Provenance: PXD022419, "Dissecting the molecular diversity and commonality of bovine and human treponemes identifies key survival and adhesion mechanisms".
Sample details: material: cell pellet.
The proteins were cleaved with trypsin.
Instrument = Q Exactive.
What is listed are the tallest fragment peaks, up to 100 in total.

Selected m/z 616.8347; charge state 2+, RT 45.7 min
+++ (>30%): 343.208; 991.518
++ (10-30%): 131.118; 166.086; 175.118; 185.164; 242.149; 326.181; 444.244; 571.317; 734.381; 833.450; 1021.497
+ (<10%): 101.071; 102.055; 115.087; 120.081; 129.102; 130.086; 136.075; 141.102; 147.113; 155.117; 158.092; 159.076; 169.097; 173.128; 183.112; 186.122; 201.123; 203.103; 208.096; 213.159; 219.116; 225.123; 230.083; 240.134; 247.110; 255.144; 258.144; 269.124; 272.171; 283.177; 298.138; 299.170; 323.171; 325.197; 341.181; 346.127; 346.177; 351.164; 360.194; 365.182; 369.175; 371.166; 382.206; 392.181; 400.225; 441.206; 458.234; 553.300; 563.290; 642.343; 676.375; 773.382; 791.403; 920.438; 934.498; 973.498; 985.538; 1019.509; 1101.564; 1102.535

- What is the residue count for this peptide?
  Residue count: 11.

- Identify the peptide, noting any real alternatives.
  1) LQGTVYLDPAR	99%

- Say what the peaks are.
  175.118 y1 | 343.208 y3 | 458.234 y4 | 571.317 y5 | 734.381 y6 | 833.450 y7 | 934.498 y8 | 991.518 y9 | 242.149 b2 | 299.170 b3 | 158.092 y1-17 | 325.197 y3-18 | 326.181 y3-17 | 441.206 y4-17 | 973.498 y9-18 | 1101.564 y10-18 | 225.123 b2-17 | 382.206 b4-18 | 141.102 int PA-28 | 159.076 int GT | 169.097 int PA | 173.128 int TV-28 | 183.112 int TV-18 | 201.123 int TV | 240.134 int GTV-18 | 258.144 int GTV | 392.181 int YLD | 101.071 Imm-Q | 136.075 Imm-Y
Probably co-isolated: VM(+15.99)VLMPTPAEK, charge 2, m/z 616.32; its peaks: 147.113 y1 | 247.110 b2 | 346.177 b3 | 444.244 y4 | 642.343 y6 | 773.382 y7 | 985.538 y9